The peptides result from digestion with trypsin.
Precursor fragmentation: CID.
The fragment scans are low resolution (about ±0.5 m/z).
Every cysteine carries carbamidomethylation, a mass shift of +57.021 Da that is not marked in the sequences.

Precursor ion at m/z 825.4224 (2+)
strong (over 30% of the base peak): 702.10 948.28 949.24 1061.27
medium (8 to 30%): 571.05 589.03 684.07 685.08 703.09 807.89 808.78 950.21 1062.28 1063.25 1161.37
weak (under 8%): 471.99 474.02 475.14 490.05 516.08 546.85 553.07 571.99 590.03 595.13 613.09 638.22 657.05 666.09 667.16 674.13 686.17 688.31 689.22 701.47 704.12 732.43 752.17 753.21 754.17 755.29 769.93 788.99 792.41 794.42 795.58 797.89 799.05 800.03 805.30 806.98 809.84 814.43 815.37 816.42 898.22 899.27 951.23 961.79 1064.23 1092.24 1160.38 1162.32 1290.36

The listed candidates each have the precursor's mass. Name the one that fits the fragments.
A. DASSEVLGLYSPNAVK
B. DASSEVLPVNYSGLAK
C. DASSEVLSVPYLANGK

Option B. The matched b and y ions number 9 for A, 13 for B and 10 for C.

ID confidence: almost certain, 99%
Fragment annotation: 475.14 y5, 638.22 y6, 752.17 y7, 948.28 y9, 1061.27 y10, 1160.38 y11, 490.05 b5, 589.03 b6, 702.10 b7, 799.05 b8, 898.22 b9, 471.99 b5-H2O, 571.05 b6-H2O, 684.07 b7-H2O, 674.13 a7, 571.99 b6-H2O+i, 590.03 b6+i, 685.08 b7-H2O+i, 703.09 b7+i, 800.03 b8+i, 899.27 b9+i, 949.24 y9+i, 1062.28 y10+i